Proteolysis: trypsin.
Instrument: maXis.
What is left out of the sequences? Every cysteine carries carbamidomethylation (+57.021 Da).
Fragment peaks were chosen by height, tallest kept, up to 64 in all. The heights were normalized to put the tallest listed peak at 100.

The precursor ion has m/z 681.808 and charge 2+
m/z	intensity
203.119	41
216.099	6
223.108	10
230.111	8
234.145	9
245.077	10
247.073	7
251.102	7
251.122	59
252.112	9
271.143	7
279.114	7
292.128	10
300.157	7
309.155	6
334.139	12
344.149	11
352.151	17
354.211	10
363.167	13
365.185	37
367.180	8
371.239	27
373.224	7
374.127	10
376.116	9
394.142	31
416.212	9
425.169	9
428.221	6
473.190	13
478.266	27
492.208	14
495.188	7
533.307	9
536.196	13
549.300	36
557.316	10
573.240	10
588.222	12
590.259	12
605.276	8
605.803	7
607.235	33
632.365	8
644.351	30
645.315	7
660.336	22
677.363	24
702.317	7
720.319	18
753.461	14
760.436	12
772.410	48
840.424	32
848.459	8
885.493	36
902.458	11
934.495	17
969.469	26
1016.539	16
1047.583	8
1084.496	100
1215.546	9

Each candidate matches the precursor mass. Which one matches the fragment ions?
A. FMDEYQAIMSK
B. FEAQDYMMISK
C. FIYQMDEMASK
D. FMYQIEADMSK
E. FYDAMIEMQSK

Candidate A.

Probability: 0.99
Peak annotations:
- y2, 234.145
- a2, 251.122
- b2, 279.114
- int YQA, 363.167
- y3, 365.185
- int MDE, 376.116
- b3, 394.142
- y4, 478.266
- int EYQA, 492.208
- int DEYQ, 536.196
- y5, 549.300
- y6-NH3, 660.336
- y6, 677.363
- y7, 840.424
- y8, 969.469
- y9, 1084.496
- y10, 1215.546